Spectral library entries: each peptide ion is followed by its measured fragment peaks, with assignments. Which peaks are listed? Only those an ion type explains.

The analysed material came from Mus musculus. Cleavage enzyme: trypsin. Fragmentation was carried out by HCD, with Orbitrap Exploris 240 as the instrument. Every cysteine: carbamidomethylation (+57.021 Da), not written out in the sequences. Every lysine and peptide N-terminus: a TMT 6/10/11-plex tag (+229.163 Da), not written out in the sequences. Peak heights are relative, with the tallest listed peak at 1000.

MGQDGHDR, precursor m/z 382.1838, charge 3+
110.07 [1000] (immonium H)
112.09 [113] (immonium R-NH3)
158.09 [100] (y1-NH3)
167.09 [120] (internal GH-CO)
175.12 [915] (y1)
195.09 [195] (internal GH)
214.11 [905] (y3++)
225.10 [155] (internal HD-CO)
230.17 [342] (cleaved tag)
242.62 [564] (y4++)
253.09 [59] (internal HD)
273.12 [117] (y2-NH3)
290.15 [828] (y2)
300.13 [73] (y5++)
310.12 [99] (internal DGH)
333.22 [199] (a1)
355.65 [122] (y6-NH3++)
361.21 [535] (b1)
376.51 [156] (p-NH3+++)
390.24 [84] (a2)
410.18 [71] (y3-NH3)
418.23 [927] (b2)
427.20 [355] (y3)
467.20 [58] (y4-NH3)
484.23 [699] (y4)
518.29 [140] (a3)
546.29 [375] (b3)
581.24 [90] (y5-H2O)
582.23 [55] (y5-NH3)
599.25 [336] (y5)
644.29 [211] (b4-NH3)
661.32 [292] (b4)
701.31 [110] (b5-NH3)
710.29 [64] (y6-NH3)
718.34 [157] (b5)
766.32 [50] (y7-H2O)
767.31 [96] (y7-NH3)
784.34 [75] (y7)
Est. probability: 0.99

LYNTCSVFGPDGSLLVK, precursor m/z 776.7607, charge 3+
120.08 [583] (immonium F)
133.04 [57] (immonium C(cam))
155.08 [51] (internal GP)
185.09 [48] (internal PD-CO)
213.09 [210] (internal PD)
230.17 [299] (cleaved tag)
270.11 [315] (internal GPD)
315.26 [56] (a1)
327.13 [70] (internal GPDG)
343.25 [153] (b1)
357.14 [94] (internal PDGS)
376.28 [820] (y1)
475.34 [1000] (y2)
506.32 [183] (b2)
529.33 [56] (y8++)
588.43 [843] (y3)
620.36 [283] (b3)
701.51 [347] (y4)
721.41 [207] (b4)
788.54 [158] (y5)
845.57 [245] (y6)
853.44 [62] (a5)
881.44 [248] (b5)
940.48 [160] (a6)
950.46 [372] (b6-H2O)
960.59 [78] (y7)
968.47 [649] (b6)
1039.54 [193] (a7)
1049.53 [152] (b7-H2O)
1057.64 [177] (y8)
1067.54 [503] (b7)
1114.67 [166] (y9)
1186.62 [62] (a8)
1214.61 [245] (b8)
1261.73 [67] (y10)
1271.63 [178] (b9)
Est. probability: 0.99

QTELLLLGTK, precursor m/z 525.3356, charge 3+
230.17 [521] (cleaved tag)
258.67 [58] (y3-H2O++)
358.23 [151] (b1)
376.28 [510] (y1)
477.32 [257] (y2)
516.33 [229] (y3-H2O)
534.34 [894] (y3)
549.36 [62] (y8-H2O++)
588.32 [579] (b3)
629.42 [100] (y4-H2O)
647.43 [311] (y4)
673.41 [112] (a4)
701.40 [1000] (b4)
760.51 [75] (y5)
786.49 [85] (a5)
814.49 [840] (b5)
927.57 [195] (b6)
Est. probability: 0.99

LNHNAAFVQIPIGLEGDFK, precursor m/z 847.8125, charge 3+
110.07 [469] (immonium H)
120.08 [288] (immonium F)
230.17 [507] (cleaved tag)
354.70 [374] (b4++)
376.28 [355] (y1)
390.22 [525] (b5++)
425.74 [1000] (b6++)
499.27 [601] (b7++)
523.34 [343] (y2)
548.81 [175] (b8++)
612.84 [191] (b9++)
695.39 [238] (y4)
824.44 [223] (y5)
850.48 [189] (b6)
994.54 [350] (y7)
997.54 [184] (b7)
1096.61 [167] (b8)
1204.68 [482] (y9)
1224.67 [168] (b9)
Est. probability: 0.99

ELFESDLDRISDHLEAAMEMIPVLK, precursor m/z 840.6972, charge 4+
110.07 [140] (immonium H)
120.08 [29] (immonium F)
169.13 [125] (internal PV-CO)
197.13 [74] (internal PV)
230.17 [94] (cleaved tag)
261.09 [34] (internal ME)
314.17 [19] (internal LEA)
343.24 [84] (y4++)
359.21 [26] (b1)
376.27 [178] (y1)
472.30 [26] (b2)
489.36 [326] (y2)
588.43 [103] (y3)
596.30 [188] (b13+++)
619.36 [21] (b3)
633.99 [89] (b14+++)
667.84 [23] (b9++)
677.01 [500] (b15+++)
685.48 [1000] (y4)
700.68 [520] (b16+++)
724.36 [260] (b17+++)
748.40 [25] (b4)
768.04 [16] (b18+++)
798.56 [54] (y5)
811.06 [65] (b19+++)
825.41 [382] (b12++)
884.94 [20] (b13-H2O++)
893.94 [275] (b13++)
929.60 [30] (y6)
950.47 [104] (b6)
1006.50 [16] (b15-NH3++)
1015.01 [102] (b15++)
1050.52 [63] (b16++)
1051.02 [99] (b16++ M+1)
1058.64 [16] (y7)
1077.54 [18] (b17-NH3++)
1086.04 [108] (b17++)
1151.56 [48] (b18++)
1178.58 [30] (b8)
1216.09 [107] (b19++)
1281.61 [26] (b20++)
1649.82 [21] (b12)
Est. probability: 0.99

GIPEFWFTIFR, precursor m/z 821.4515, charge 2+
120.08 [1000] (immonium F)
159.09 [355] (immonium W)
175.12 [483] (y1)
199.11 [77] (internal PE-CO)
227.10 [107] (internal PE)
230.17 [352] (cleaved tag)
287.19 [521] (b1)
305.16 [68] (y2-NH3)
334.15 [117] (internal FW)
372.28 [609] (a2)
374.17 [149] (internal PEF)
400.27 [470] (b2)
417.19 [101] (internal WFT-H2O)
418.24 [72] (y3-NH3)
435.20 [126] (internal WFT)
560.25 [88] (internal PEFW)
626.37 [156] (b4)
683.39 [72] (y5)
707.32 [81] (internal PEFWF)
773.44 [402] (b5)
869.47 [93] (y6)
959.52 [190] (b6)
1016.53 [188] (y7)
1106.59 [103] (b7)
1189.62 [69] (b8-H2O)
1224.62 [71] (y9-H2O)
1242.63 [876] (y9)
Est. probability: 0.99